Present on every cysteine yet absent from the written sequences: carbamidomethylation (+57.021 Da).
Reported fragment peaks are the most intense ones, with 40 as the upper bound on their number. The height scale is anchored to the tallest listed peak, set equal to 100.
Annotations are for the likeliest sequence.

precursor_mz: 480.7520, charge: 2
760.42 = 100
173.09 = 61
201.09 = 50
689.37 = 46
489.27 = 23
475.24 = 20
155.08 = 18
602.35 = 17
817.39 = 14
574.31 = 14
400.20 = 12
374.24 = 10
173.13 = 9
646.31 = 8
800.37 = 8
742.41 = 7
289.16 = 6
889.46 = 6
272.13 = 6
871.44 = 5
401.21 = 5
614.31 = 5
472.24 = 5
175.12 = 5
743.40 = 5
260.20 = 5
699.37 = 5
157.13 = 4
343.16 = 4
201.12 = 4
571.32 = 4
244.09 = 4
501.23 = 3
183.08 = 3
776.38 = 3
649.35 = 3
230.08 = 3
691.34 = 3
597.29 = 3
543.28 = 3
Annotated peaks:
173.09  a2
173.13  internal SI-28
183.08  b2-18
201.09  b2
201.12  internal SI
230.08  internal DN
260.20  y2
272.13  b3
343.16  internal IDN
374.24  y3
472.24  b5
489.27  y4
602.35  y5
742.41  y7-18
760.42  y7
871.44  y8-18
889.46  y8
Peptide call: AEASIDNLK, 99%
Modifications: none | Molecular formula: C40H69N11O16 | Error: -3.0 ppm | Source protein: Protein ZEO1 (ZEO1, Q08245) | Species: Saccharomyces cerevisiae | Observed mass: 959.489 Da | Peptide ends: one end was not made by the enzyme | Order not fixed by the main ion series: L8-K9

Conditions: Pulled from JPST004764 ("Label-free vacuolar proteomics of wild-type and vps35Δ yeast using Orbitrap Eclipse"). Biological source: Saccharomyces cerevisiae. The sample: strain: BY4741; material: isolated vacuoles; genotype: vps35 deletion; time: stationary phase. The proteins were cleaved with trypsin. Run on Orbitrap Eclipse, fragmented with HCD.